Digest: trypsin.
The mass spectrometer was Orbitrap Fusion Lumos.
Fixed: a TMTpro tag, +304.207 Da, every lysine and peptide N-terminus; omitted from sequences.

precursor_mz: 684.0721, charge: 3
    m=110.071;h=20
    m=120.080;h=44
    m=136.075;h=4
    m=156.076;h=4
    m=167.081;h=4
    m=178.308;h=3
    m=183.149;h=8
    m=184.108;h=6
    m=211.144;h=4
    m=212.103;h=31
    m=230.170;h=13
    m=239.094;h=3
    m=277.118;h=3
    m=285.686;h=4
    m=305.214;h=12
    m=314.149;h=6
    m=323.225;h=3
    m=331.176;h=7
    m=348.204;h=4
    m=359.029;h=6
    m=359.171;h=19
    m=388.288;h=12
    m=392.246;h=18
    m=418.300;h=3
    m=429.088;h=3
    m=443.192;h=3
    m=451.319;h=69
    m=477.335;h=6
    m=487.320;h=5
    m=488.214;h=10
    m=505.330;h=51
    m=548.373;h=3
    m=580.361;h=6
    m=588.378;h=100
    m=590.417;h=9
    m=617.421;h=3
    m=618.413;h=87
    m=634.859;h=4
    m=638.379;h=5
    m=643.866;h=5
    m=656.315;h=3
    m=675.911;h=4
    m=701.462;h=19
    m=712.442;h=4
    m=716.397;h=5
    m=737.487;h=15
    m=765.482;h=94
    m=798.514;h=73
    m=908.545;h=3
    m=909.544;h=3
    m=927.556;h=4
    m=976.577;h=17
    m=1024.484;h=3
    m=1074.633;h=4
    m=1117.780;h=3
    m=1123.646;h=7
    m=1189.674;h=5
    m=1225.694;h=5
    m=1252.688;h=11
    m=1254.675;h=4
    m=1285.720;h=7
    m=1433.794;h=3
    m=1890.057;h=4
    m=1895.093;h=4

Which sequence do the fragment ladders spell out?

Precursor at m/z 684.0721 and 3+, hence neutral mass 2049.194 Da.

The y ions, taken from the C-terminus, build up from water plus a proton (19.018):
y1 451.319: +432.301 = K(+304.21)
y2 588.378: +137.059 = H
y3 701.462: +113.084 = L/I
y4 798.514: +97.052 = P
y5 927.556: +129.042 = E
y6 1074.633: +147.077 = F
y8 1285.720: +211.087 = perhaps N + P (order unknown)
From the last y ion to the whole peptide (MH+): 764.48 = a gap of unknown composition

b series, read from the N-terminus, starting from a proton (1.007):
b1 392.246: +391.239 = S with the terminal +304.21
b2 505.330: +113.084 = L/I
b3 618.413: +113.083 = L/I
b4 765.482: +147.069 = F
b6 976.577: +211.095 = perhaps N + P (order unknown)
b7 1123.646: +147.069 = F
b8 1252.688: +129.042 = E

Result: SLLF<211.095>FEPLHK, incomplete where a mass is shown. L is written for L/I.

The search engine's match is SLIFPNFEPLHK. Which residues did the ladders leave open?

Gap 211.095 -> PN (211.096)
Peptide mass: 2049.191 Da (calculated).

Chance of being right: 99%
Explained peaks:
* 588.378 = y2
* 765.482 = b4
* 618.413 = b3
* 798.514 = y4
* 451.319 = y1
* 505.330 = b2
* 120.080 = F immonium
* 212.103 = int. PN
* 110.071 = H immonium
* 359.171 = int. FPN
* 701.462 = y3
* 392.246 = b1
* 976.577 = b6
* 737.487 = a4
* 305.214 = cleaved tag
* 1252.688 = b8
* 488.214 = int. PNFE
* 590.417 = a3
* 183.149 = int. PL-CO
* 1285.720 = y8
* 1123.646 = b7
* 477.335 = a2
* 184.108 = int. PN-CO
* 487.320 = b2-H2O
* 927.556 = y5
* 211.144 = int. PL
* 348.204 = int. PLH
* 1074.633 = y6
* 909.544 = y5-H2O
* 277.118 = int. FE